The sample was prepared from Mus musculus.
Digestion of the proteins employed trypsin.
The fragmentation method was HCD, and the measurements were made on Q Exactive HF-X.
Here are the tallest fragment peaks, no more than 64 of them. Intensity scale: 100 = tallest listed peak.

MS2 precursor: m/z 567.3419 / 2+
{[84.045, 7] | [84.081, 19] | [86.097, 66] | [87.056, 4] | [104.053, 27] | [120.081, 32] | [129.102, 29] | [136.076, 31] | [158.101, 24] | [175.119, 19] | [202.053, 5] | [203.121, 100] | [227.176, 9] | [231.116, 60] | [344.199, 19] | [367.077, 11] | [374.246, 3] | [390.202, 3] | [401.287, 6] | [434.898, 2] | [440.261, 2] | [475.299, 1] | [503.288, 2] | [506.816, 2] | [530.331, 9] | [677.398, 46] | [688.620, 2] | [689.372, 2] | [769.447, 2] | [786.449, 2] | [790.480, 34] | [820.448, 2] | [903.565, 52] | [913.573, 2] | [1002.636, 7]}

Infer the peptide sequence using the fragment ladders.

The uncharged mass of the precursor at m/z 567.3419 (2+) is 1132.669 Da.

Reading the y ions from the C-terminus, with water plus a proton (19.018) as the start:
y1 175.119: +156.101 = R
y3 401.287: +226.168 = tentatively L/I + L/I
y4 530.331: +129.044 = E
y5 677.398: +147.067 = F
y6 790.480: +113.082 = L/I
y7 903.565: +113.085 = L/I
y8 1002.636: +99.071 = V
Last y ion to MH+: 131.04 = M

Series: b; read from: N-terminus; start: a proton (1.007):
b2 231.116: +230.109 = a gap, perhaps E + T, or M + V
b3 344.199: +113.083 = L/I

Result: MVLLFE{226.168}R, incomplete where a mass is shown. L is written for L/I.

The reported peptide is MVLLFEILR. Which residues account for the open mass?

- IL: calculated 226.168, observed 226.168
Calculated mass 1132.668 Da; observed 1132.669 Da.

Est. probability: 0.99
Assigned peaks:
84.05  Imm-E-H2O
86.10  Imm-L/I
104.05  Imm-M
120.08  Imm-F
175.12  y_1
203.12  a_2
227.18  int(LL)
231.12  b_2
344.20  b_3
374.25  int(LLF)
390.20  int(LFE)
401.29  y_3
503.29  int(LLFE)
530.33  y_4
677.40  y_5
790.48  y_6
903.57  y_7
1002.64  y_8